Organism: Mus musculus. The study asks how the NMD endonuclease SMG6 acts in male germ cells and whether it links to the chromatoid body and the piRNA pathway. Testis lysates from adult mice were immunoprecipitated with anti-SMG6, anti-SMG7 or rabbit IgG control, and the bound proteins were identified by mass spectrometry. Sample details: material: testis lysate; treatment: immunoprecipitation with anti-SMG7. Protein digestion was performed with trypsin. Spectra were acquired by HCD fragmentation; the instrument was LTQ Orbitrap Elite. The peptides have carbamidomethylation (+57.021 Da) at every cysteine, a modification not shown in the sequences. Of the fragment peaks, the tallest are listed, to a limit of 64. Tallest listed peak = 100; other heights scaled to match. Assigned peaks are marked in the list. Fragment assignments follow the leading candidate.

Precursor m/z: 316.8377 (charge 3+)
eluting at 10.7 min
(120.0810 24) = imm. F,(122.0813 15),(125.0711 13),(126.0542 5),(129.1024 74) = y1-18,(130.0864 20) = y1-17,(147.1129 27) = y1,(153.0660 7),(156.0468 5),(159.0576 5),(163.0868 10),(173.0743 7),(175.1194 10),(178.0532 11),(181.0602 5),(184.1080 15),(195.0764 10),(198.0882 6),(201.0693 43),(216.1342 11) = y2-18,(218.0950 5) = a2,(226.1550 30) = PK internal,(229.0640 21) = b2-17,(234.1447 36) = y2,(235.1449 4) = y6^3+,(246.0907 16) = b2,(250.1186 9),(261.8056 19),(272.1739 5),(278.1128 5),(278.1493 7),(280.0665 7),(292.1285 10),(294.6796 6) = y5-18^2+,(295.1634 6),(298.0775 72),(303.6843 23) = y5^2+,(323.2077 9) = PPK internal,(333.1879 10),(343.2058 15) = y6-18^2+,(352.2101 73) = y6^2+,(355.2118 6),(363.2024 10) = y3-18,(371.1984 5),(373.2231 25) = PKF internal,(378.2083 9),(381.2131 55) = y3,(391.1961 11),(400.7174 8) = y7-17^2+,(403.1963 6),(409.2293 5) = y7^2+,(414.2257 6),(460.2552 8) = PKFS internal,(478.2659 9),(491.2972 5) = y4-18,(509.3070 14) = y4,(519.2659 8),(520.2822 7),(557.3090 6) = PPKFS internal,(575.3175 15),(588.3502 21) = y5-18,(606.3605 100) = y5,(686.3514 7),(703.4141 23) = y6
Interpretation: MNPPKFSK 99%
Molecular formula: C43H69N11O11S | Theoretical neutral mass: 947.4899 Da | Explained intensity: 62% | Cleavages seen: 7 of 7 | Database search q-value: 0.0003 | Observed mass: 947.491 Da